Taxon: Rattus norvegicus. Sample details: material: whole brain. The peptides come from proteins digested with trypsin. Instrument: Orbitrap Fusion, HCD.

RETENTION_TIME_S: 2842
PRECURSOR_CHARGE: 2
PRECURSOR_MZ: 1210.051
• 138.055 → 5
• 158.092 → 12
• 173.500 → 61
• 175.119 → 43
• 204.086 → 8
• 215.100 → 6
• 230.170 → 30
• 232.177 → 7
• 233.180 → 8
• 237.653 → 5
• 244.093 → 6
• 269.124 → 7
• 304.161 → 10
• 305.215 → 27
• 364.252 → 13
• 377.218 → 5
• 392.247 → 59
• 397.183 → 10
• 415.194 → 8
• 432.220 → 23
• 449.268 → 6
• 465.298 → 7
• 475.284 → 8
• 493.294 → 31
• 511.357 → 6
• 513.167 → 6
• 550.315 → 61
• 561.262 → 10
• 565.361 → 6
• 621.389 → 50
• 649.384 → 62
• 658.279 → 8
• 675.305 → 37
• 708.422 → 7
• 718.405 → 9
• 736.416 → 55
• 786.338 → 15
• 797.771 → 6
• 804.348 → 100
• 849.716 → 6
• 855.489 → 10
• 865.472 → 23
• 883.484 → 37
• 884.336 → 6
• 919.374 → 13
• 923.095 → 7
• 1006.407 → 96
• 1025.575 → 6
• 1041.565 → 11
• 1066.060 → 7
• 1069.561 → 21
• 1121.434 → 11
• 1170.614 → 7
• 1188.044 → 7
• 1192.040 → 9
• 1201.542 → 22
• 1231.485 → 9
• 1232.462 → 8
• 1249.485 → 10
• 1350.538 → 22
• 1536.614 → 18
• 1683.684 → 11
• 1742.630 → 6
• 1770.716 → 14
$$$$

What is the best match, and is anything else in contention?
  [TMTpro]-STGVSFWTQDSDENEQER [99%]

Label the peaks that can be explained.
y1-NH3 158.09
y1 175.12
internal QD 244.09
y2 304.16
cleaved tag 305.22
a1 364.25
b1 392.25
y3-NH3 415.19
y3 432.22
a2 465.30
b2-H2O 475.28
b2 493.29
b3 550.32
y4 561.26
a4 621.39
b4 649.38
y5-NH3 658.28
y5 675.31
a5 708.42
b5-H2O 718.41
b5 736.42
y6-H2O 786.34
y6 804.35
a6 855.49
b6-H2O 865.47
b6 883.48
y7 919.37
y8 1006.41
a7 1041.57
b7 1069.56
y9 1121.43
b8 1170.61
precursor-NH3++ 1201.54
y10-H2O 1231.49
y10-NH3 1232.46
y10 1249.49
y11 1350.54
y12 1536.61
y13 1683.68
y14 1770.72

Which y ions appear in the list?
y1, y2, y3, y4, y5, y6, y7, y8, y9, y10, y11, y12, y13 and y14.

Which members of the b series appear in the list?
b1, b2, b3, b4, b5, b6, b7 and b8.

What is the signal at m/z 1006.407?
m/z 1006.407 corresponds to y8, i.e. the last 8 residues (SDENEQER), charge 1+.

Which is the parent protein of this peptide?
Protein phosphatase 1 regulatory subunit 12A (Ppp1r12a, Q10728), residues 854 to 871.